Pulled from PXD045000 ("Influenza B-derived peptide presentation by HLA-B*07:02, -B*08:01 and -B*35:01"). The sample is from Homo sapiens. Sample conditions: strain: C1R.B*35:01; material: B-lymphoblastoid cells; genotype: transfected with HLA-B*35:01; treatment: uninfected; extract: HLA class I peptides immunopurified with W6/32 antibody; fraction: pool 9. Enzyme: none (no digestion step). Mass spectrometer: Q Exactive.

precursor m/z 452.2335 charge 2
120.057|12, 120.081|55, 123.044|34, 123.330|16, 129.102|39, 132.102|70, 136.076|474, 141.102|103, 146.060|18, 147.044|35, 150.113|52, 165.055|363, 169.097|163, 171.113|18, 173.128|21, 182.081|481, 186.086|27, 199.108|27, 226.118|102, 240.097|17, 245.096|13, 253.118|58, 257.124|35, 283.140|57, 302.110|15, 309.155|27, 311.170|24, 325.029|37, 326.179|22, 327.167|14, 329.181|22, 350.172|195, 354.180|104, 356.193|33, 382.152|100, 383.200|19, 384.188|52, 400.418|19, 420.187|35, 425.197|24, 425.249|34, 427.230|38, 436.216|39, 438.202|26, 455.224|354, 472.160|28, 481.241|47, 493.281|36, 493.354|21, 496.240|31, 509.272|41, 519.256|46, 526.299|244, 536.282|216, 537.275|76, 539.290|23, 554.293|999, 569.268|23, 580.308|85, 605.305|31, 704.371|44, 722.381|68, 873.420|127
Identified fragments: 554.29: b6, 182.08: y1, 136.08: imm(Y), 455.22: b5, 526.30: a6, 536.28: b6-H2O, 350.17: y3, 169.10: internal PA, 354.18: internal PQGA, 141.10: internal PA-CO, 226.12: internal PQ, 722.38: b8, 253.12: y2, 283.14: internal PQG, 384.19: b4, 704.37: b8-H2O, 427.23: a5, 257.12: internal QGA, 356.19: a4, 199.11: b2, 186.09: internal QG, 309.16: b3-H2O, 438.20: b5-NH3, 171.11: a2, 327.17: b3
Best candidate: TPQGAVPAY (very high, 98%)
Modifications: none
Calculated mass: 902.4498 Da
Mass error: +2.9 ppm
Backbone bonds with an ion: 7 of 8
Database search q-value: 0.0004
From protein: Ribosome biogenesis protein NSA2 homolog (NSA2, O95478)
Position in protein: 81-89
Species: Homo sapiens
Residues whose order the peaks leave open: T1-P2